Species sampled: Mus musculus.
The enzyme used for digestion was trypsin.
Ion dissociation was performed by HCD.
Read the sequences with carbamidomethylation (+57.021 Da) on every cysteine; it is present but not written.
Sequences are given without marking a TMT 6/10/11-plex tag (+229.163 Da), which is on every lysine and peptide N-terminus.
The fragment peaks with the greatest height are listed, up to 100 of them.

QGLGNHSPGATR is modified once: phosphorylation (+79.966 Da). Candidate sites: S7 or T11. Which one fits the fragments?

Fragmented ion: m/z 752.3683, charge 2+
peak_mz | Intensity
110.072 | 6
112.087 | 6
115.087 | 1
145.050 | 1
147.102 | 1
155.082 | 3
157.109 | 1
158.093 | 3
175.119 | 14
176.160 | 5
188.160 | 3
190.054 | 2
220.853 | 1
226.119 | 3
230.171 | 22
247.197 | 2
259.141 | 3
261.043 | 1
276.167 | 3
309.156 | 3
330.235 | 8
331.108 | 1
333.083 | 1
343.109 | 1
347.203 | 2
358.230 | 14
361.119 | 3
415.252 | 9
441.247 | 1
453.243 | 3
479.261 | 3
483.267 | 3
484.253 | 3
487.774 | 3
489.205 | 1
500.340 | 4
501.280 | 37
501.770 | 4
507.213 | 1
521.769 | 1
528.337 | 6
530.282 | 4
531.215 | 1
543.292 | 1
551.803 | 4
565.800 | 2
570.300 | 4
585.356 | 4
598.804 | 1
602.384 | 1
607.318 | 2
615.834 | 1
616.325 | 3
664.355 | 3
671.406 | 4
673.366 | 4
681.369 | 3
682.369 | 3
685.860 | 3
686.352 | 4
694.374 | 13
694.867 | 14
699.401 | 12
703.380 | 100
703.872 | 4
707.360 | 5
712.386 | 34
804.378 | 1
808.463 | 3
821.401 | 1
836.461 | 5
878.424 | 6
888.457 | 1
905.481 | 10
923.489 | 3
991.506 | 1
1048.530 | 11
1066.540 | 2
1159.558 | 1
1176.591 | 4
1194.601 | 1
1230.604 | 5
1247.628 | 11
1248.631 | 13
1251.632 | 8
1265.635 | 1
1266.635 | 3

Assigned site S7: QGLGNHS(ph)PGATR. Fits S7, not T11: y2 at 276.167, y3 at 347.203 and y5 at 501.280.

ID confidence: 99%
Annotation:
* 110.07 = imm H
* 112.09 = imm R-NH3
* 155.08 = int. PG
* 157.11 = y1-H2O
* 158.09 = y1-NH3
* 175.12 = y1
* 226.12 = int. PGA
* 230.17 = intact tag
* 259.14 = y2-NH3
* 276.17 = y2
* 330.24 = a1
* 347.20 = y3
* 358.23 = b1
* 415.25 = b2
* 453.24 = b7-H3PO4 2+
* 483.27 = y5-H2O
* 484.25 = y5-NH3
* 500.34 = a3
* 501.28 = y5
* 501.77 = b8-H3PO4 2+
* 528.34 = b3
* 530.28 = b9-H3PO4 2+
* 565.80 = b10-H3PO4 2+
* 570.30 = y6-H3PO4
* 585.36 = b4
* 616.33 = b11-H3PO4 2+
* 671.41 = a5
* 682.37 = b5-NH3
* 699.40 = b5
* 703.38 = precursor-H3PO4 2+
* 707.36 = y7-H3PO4
* 808.46 = a6
* 821.40 = y8-H3PO4
* 836.46 = b6
* 878.42 = y9-H3PO4
* 905.48 = b7-H3PO4
* 991.51 = y10-H3PO4
* 1048.53 = y11-H3PO4